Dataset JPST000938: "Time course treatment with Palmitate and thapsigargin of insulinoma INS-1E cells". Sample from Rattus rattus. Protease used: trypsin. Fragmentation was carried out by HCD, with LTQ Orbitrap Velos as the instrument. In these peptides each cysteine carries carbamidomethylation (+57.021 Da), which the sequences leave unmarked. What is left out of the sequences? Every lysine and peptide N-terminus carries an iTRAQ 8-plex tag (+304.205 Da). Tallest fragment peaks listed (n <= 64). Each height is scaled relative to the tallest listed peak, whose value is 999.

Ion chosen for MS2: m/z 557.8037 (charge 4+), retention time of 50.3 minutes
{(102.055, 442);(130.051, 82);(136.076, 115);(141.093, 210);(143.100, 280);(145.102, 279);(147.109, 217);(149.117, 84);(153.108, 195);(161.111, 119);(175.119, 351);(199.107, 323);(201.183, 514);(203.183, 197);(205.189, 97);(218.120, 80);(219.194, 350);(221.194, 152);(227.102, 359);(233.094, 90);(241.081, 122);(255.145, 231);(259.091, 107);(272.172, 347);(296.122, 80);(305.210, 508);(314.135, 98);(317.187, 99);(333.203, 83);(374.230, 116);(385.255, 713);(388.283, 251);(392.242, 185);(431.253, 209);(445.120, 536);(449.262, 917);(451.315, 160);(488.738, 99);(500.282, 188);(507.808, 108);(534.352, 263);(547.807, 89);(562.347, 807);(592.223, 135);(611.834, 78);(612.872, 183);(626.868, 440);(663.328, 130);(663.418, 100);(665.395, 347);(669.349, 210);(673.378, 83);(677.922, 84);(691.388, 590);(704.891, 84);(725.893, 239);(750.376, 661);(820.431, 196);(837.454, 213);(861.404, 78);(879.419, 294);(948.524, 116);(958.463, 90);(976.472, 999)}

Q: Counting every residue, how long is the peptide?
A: 14 residues long.

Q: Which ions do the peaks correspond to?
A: Imm-E 102.055, Imm-Y 136.076, y1 175.119, int. PE-CO 199.107, int. PE 227.102, int. EE-H2O 241.081, y2-NH3 255.145, int. EE 259.091, y2 272.172, int. PES-H2O 296.122, intact tag 305.210, int. PES 314.135, y3 385.255, b1 392.242, b2-H2O 431.253, b2 449.262, y8++ 488.738, y4 500.282, a3 534.352, b3 562.347, int. PESYD 592.223, b6++ 626.868, b4-H2O 673.378, b4 691.388, y9++ 704.891, y6 750.376, b5 820.431, y7-H2O 861.404, y7 879.419, y8-H2O 958.463, y8 976.472

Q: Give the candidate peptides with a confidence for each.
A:
1) SGLEEKPESYDIPR	99%

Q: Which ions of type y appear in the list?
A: y1, y2, y3, y4, y6, y7, y8 and y9.

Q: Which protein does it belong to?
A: COX15 homolog, cytochrome c oxidase assembly protein (Yeast), isoform CRA_a (Cox15, A6JHD6, Rattus norvegicus), residues 208 to 221.

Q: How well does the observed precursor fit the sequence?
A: Using the theoretical m/z of 557.8059, one obtains an error of -4.0 ppm.